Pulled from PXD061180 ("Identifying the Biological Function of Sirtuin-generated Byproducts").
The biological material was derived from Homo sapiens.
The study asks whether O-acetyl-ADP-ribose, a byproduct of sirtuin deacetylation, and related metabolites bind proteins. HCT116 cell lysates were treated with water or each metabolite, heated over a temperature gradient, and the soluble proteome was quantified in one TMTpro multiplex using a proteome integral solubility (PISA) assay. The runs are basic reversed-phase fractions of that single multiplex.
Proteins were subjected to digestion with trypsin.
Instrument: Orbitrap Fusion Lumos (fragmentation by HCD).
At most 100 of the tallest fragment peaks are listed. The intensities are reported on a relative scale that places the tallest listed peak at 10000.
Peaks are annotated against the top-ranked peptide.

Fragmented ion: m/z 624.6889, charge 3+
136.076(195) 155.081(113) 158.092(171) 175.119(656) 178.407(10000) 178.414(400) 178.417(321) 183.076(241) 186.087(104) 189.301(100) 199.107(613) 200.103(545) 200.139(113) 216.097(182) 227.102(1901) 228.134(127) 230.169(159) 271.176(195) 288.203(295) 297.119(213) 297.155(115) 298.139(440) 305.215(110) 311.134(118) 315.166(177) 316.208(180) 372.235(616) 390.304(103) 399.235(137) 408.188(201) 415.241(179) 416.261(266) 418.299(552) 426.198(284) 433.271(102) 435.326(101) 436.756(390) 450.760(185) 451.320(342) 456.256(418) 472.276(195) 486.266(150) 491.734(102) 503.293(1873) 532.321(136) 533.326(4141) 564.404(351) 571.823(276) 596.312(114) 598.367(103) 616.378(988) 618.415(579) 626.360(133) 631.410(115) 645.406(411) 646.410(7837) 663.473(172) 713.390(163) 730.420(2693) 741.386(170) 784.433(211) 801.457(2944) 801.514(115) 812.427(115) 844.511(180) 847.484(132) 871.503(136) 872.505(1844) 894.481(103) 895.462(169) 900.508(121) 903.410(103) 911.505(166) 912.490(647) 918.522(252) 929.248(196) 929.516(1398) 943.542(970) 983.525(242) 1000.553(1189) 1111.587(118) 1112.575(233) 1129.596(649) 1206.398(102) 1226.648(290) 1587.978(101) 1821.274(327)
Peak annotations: 175.119 y1 +R, 288.203 y2 +L, 416.261 y3 +Q, 503.293 y4 +S, 616.378 y5 +L, 730.420 y6 +N, 801.457 y7 +A, 929.516 y8 +Q, 1000.553 y9 +A, 1129.596 y10 +E, 1226.648 y11 +P, 418.299 b1 +[+304.2071]-I, 533.326 b2 +D, 646.410 b3 +L, 872.505 b5 +PE, 943.542 b6 +A, 158.092 y1-NH3, 271.176 y2-NH3, 399.235 y3-NH3, 486.266 y4-NH3, 598.367 y5-H2O, 713.390 y6-NH3, 784.433 y7-NH3, 911.505 y8-H2O, 912.490 y8-NH3, 456.256 y8-H2O^2, 983.525 y9-NH3, 1111.587 y10-H2O, 1112.575 y10-NH3, 390.304 a1, 618.415 a3, 844.511 a5, 186.087 int. AN, 199.107 int. PE-CO, 200.103 int. AQ, 200.139 int. NL-CO, 216.097 int. SQ, 227.102 int. PE, 228.134 int. NL, 297.155 int. NLS-H2O, 298.139 int. PEA, 315.166 int. NLS, 426.198 int. PEAQ, 305.215 intact tag
Peptide: [+304.2071]-IDLPEAQANLSQLR
Probability: 99%
Calculated monoisotopic mass: 1871.0437 Da
Bonds covered: 13 of 13
Taxon: Homo sapiens
Neutral mass: 1871.045 Da
Residues the ladder does not order: none